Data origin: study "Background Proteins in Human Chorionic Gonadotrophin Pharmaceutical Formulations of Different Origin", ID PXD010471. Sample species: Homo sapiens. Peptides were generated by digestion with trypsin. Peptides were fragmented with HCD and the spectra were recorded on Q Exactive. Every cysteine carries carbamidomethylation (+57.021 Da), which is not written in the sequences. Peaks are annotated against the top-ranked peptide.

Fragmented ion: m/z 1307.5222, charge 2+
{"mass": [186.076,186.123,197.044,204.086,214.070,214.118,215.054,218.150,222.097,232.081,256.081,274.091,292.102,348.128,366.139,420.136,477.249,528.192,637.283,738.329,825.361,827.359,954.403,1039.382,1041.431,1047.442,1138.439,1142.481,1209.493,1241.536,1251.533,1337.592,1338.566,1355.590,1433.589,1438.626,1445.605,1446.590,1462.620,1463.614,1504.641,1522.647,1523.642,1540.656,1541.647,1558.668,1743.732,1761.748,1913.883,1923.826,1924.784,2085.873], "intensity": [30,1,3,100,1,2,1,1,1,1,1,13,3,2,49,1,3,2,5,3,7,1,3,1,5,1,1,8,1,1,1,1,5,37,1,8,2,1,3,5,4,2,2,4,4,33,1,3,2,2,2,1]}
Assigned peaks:
ion	m/z
y2	218.150
y4	477.249
y5	637.283
y6	738.329
y7	825.361
y8	954.403
y9	1041.431
y10	1142.481
y11	1241.536
b2	214.118
b9	1039.382
b10	1138.439
b11	1209.493
a2	186.123
HexNAc-H2O oxonium	186.076
HexNAc oxonium	204.086
HexHexNAc oxonium	366.139
Hex2HexNAc oxonium	528.192
Y0	1355.590
Y1	1558.668
Y2	1761.748
Y3	1923.826
Y4	2085.873
internal CCV	420.136
Top hit: NVTSESTCCVAK carrying about 1257 Da of N-glycan of unsettled composition, taking the precursor as the M+1 isotope peak (90%)